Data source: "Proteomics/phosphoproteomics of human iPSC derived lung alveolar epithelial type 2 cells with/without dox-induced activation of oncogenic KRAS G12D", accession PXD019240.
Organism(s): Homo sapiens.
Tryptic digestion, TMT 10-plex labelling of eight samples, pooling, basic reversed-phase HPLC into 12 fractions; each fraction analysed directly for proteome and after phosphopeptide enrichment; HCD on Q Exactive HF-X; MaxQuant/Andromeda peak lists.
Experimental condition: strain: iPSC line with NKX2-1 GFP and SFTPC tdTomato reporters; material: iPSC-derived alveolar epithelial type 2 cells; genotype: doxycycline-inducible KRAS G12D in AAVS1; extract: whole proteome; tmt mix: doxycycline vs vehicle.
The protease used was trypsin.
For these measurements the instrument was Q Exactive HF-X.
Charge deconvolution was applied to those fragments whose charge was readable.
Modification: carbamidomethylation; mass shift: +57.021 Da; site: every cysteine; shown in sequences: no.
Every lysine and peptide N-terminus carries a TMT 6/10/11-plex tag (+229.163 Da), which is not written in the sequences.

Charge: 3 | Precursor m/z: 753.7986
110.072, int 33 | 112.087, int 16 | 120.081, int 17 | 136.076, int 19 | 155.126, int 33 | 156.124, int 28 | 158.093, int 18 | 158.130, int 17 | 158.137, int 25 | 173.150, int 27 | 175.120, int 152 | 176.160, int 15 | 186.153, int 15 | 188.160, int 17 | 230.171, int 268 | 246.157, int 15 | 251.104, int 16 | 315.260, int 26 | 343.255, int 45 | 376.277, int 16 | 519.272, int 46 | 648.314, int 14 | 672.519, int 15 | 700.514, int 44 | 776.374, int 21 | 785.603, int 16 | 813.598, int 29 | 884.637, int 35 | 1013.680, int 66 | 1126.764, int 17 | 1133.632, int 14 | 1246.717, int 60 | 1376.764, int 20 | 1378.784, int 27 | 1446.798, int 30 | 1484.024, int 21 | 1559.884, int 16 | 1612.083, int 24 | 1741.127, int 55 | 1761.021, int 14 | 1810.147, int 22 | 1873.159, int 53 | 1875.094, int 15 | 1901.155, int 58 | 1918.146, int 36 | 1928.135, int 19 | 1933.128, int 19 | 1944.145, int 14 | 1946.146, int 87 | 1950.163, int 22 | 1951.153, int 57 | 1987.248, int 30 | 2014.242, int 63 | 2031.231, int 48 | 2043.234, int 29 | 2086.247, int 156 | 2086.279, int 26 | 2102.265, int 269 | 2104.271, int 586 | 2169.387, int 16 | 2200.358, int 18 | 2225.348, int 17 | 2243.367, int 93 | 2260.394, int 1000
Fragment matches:
mz,ion
175.120,y1
246.157,y2
519.272,y4
648.314,y5
776.374,y6
1133.632,y7
1246.717,y8
1446.798,y10
1559.884,y11
343.255,b1
700.514,b2
813.598,b3
884.637,b4
1013.680,b5
1126.764,b6
1484.024,b7
1612.083,b8
1741.127,b9
1901.155,b10
2014.242,b11
158.093,y1-NH3
315.260,a1
672.519,a2
785.603,a3
1873.159,a10
112.087,imm. R-NH3
230.171,tag ion
Best candidate: LKLAELKQECLAR (secure, 99%)
PTMs: only the fixed ones
Precursor mass error: -0.6 ppm
Share of listed intensity explained: 30%
Cleavages seen: 12 of 12
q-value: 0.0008